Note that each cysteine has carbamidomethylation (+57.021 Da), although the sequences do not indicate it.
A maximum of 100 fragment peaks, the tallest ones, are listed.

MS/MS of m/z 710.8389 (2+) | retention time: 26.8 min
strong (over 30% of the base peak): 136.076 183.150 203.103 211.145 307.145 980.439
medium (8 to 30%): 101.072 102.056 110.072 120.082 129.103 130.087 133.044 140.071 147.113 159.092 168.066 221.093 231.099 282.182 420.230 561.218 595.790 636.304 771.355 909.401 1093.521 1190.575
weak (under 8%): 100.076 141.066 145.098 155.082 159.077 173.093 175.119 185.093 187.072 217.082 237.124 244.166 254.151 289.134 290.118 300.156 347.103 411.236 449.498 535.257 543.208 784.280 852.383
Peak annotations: 147.11 y1 +K, 307.15 y2 +C, 420.23 y3 +I, 535.26 y4 +D, 636.30 y5 +T, 852.38 y7 +TD, 909.40 y8 +G, 980.44 y9 +A, 1093.52 y10 +L, 1190.58 y11 +P, 595.79 y11^2+, 231.10 b2 +TE, 129.10 y1-H2O, 130.09 y1-NH3, 289.13 y2-H2O, 290.12 y2-NH3, 203.10 a2, 300.16 a3, 282.18 PLA internal, 102.06 E immonium, 133.04 C(cam) immonium
Peptide call: TEPLAGTDTDICK (0.99)
Formula: C58H97N15O24S
Matched intensity: 47%
Bonds covered: 10 of 12
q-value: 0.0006
From protein: Collagen alpha-3(VI) chain (COL6A3, A0A5F5PTP6)
Position in protein: 3197-3209
Species: Equus caballus

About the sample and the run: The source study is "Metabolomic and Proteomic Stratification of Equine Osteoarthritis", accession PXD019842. The material is from Equus caballus. Conditions of this sample: material: synovial fluid; extract: native (no depletion). Digestion protease: trypsin. Instrument for these spectra: Q Exactive.